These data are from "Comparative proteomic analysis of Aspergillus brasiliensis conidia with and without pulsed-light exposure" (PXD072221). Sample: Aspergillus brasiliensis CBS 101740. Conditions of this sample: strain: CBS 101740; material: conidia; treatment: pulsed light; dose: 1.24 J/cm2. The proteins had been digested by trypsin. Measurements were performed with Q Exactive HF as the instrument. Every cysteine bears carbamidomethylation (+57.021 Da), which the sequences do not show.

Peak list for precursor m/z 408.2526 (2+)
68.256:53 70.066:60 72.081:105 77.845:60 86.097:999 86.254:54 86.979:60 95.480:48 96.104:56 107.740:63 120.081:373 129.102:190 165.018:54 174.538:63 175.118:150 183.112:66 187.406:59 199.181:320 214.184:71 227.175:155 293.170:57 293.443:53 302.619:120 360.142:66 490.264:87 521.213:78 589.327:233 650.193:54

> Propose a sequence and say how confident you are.
1) ILVLSDR, probability 0.85
2) another sequence or form, probability 0.15

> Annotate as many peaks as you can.
imm V = 72.08, imm L/I = 86.10, y1 = 175.12, a2 = 199.18, b2 = 227.18, y4 = 490.26, y5 = 589.33

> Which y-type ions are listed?
y1, y4 and y5.

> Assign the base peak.
m/z 86.097 is imm L/I: the immonium ion of leucine or isoleucine.

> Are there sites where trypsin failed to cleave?
No site was missed.